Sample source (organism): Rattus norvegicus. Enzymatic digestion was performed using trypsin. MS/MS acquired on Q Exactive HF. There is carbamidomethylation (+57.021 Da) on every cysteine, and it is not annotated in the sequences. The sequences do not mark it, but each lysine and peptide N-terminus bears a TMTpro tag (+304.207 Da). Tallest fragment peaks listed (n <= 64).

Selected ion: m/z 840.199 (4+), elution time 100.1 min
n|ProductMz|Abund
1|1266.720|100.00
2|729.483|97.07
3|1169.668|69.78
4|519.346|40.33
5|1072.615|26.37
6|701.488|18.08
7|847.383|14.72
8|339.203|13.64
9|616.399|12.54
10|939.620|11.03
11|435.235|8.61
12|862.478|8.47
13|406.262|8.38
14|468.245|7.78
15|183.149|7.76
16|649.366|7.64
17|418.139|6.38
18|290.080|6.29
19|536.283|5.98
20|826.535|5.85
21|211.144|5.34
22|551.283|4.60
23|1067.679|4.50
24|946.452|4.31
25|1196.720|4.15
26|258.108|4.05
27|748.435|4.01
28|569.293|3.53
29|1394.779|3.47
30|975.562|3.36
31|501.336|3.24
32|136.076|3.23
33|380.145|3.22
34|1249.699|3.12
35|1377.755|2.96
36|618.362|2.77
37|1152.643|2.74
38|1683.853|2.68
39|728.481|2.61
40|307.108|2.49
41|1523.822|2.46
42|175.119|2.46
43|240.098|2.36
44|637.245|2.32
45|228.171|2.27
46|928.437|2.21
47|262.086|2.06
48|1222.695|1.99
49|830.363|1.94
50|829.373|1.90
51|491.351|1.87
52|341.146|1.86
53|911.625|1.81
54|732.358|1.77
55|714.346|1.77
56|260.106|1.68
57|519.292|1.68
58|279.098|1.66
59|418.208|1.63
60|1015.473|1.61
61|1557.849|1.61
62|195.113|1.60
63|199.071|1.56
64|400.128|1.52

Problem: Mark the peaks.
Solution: 175.12 (y1) | 435.24 (y3) | 536.28 (y4) | 649.37 (y5) | 748.44 (y6) | 862.48 (y7) | 975.56 (y8) | 1072.62 (y9) | 1169.67 (y10) | 1266.72 (y11) | 1394.78 (y12) | 1523.82 (y13) | 1683.85 (y14) | 406.26 (b1) | 519.35 (b2) | 616.40 (b3) | 729.48 (b4) | 826.54 (b5) | 939.62 (b6) | 1067.68 (b7) | 1196.72 (b8) | 418.21 (y3-NH3) | 1152.64 (y10-NH3) | 1249.70 (y11-NH3) | 1377.76 (y12-NH3) | 501.34 (b2-H2O) | 1557.85 (b11-H2O) | 491.35 (a2) | 701.49 (a4) | 911.63 (a6) | 183.15 (internal LP-CO) | 195.11 (internal PP) | 211.14 (internal LP) | 240.10 (internal QE-H2O) | 258.11 (internal QE) | 260.11 (internal VC) | 262.09 (internal CE-CO) | 279.10 (internal YD) | 290.08 (internal CE) | 339.20 (internal PLQ) | 380.15 (internal TYD) | 400.13 (internal CEQ-H2O) | 418.14 (internal CEQ) | 468.25 (internal PLQE) | 519.29 (internal PPPLN) | 569.29 (internal PLQET) | 618.36 (internal PPPLNV) | 732.36 (internal PLQETY) | 136.08 (imm Y)

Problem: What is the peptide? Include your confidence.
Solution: TLPIPLQETYDVCEQPPPLNVLTPYR, 0.99

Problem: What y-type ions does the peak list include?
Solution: y1, y3, y4, y5, y6, y7, y8, y9, y10, y11, y12, y13 and y14.

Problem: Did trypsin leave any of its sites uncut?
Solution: None.